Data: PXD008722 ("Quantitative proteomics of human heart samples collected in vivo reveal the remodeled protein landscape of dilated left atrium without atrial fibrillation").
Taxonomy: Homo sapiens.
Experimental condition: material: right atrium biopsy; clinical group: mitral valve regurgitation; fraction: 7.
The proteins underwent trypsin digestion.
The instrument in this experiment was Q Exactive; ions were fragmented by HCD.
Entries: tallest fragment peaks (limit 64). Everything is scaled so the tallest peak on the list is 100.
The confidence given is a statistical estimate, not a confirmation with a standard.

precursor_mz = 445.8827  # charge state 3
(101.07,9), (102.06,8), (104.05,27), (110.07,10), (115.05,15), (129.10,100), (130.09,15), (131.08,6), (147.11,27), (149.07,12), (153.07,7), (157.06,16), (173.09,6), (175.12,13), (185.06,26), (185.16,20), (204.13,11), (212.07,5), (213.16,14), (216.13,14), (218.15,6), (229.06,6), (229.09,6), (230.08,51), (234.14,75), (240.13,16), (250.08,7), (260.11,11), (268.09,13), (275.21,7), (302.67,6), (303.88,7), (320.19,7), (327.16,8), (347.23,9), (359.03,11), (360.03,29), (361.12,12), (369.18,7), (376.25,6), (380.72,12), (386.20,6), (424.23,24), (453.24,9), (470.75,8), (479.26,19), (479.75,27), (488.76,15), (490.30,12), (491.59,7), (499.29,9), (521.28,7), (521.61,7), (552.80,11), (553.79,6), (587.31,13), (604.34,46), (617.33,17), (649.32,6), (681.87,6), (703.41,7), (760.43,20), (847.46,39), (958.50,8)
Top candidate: NN[+0.9840]MQSGVNNTKK (60%); N[+0.9840]NMQSGVNNTKK (35%)
The site of the modification is ambiguous.
From protein: NADH dehydrogenase [ubiquinone] iron-sulfur protein 4, mitochondrial (NDUFS4, O43181); Protein positions: 85-96; Protein's organism: Homo sapiens
Peaks accounted for for the leading candidate:
101.07 → immonium Q
104.05 → immonium M
129.10 → y1-H2O
130.09 → y1-NH3
147.11 → y1
212.07 → b2-H2O
230.08 → b2
275.21 → y2
302.67 → y5 2+
361.12 → b3
376.25 → y3
380.72 → y7 2+
424.23 → y8 2+
479.26 → y9-H2O 2+
479.75 → y9-NH3 2+
490.30 → y4
553.79 → y10 2+
587.31 → y5-NH3
604.34 → y5
703.41 → y6
760.43 → y7
847.46 → y8
958.50 → y9-NH3